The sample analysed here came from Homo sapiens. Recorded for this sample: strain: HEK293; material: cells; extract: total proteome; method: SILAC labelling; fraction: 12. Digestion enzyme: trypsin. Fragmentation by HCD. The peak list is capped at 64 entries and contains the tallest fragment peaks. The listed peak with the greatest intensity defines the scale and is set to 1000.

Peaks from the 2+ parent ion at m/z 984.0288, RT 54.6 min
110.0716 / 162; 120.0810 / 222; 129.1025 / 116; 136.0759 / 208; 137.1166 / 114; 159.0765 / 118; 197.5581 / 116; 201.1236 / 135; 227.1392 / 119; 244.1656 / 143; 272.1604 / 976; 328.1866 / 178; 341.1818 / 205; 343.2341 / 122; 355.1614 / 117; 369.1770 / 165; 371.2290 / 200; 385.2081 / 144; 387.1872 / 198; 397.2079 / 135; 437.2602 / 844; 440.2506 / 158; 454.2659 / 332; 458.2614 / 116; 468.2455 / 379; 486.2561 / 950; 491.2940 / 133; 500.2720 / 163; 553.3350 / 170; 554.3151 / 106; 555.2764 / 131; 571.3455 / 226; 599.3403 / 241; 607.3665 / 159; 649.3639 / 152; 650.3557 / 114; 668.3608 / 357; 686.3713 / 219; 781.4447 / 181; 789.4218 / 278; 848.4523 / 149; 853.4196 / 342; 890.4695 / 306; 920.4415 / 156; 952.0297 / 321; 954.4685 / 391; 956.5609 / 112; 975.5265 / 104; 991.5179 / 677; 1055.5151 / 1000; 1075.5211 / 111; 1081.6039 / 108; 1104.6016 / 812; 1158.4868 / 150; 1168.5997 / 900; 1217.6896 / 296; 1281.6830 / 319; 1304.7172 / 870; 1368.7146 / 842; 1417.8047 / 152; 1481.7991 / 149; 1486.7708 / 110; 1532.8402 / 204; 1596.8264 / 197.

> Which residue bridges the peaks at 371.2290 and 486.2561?
The distance between the peaks is 115.0271, which fits the residue mass of aspartate (D), 115.0269.

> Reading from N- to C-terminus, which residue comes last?
Lysine, K.

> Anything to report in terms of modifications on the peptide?
Yes, it bears oxidation on M13.

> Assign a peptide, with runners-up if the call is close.
TGIVDISILTTGM[Oxidation]SATSRK
Match confidence: 0.99

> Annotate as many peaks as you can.
491.2940 [y(4)+], 649.3639 [y(6)+], 853.4196 [y(8)+], 954.4685 [y(9)+], 1055.5151 [y(10)+], 1168.5997 [y(11)+], 1281.6830 [y(12)+], 1368.7146 [y(13)+], 1481.7991 [y(14)+], 1596.8264 [y(15)+], 848.4523 [y(16)++], 159.0765 [b(2)+], 272.1604 [b(3)+], 371.2290 [b(4)+], 486.2561 [b(5)+], 599.3403 [b(6)+], 686.3713 [b(7)+], 129.1025 [y(1)-H2O+], 789.4218 [y(8)-CH4SO+], 890.4695 [y(9)-CH4SO+], 991.5179 [y(10)-CH4SO+], 1104.6016 [y(11)-CH4SO+], 1217.6896 [y(12)-CH4SO+], 1304.7172 [y(13)-CH4SO+], 1417.8047 [y(14)-CH4SO+], 468.2455 [b(5)-H2O+], 668.3608 [b(7)-H2O+], 781.4447 [b(8)-H2O+], 244.1656 [a(3)+], 343.2341 [a(4)+], 458.2614 [a(5)+], 571.3455 [a(6)+], 952.0297 [precursor-CH4SO++], 201.1236 [internal IS], 328.1866 [internal IVD], 385.2081 [internal GIVD]

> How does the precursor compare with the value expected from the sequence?
The calculated m/z is 984.0275, so the error is +1.3 ppm.

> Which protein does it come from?
DNA replication licensing factor MCM4 (MCM4, P33991), residues 778 to 796.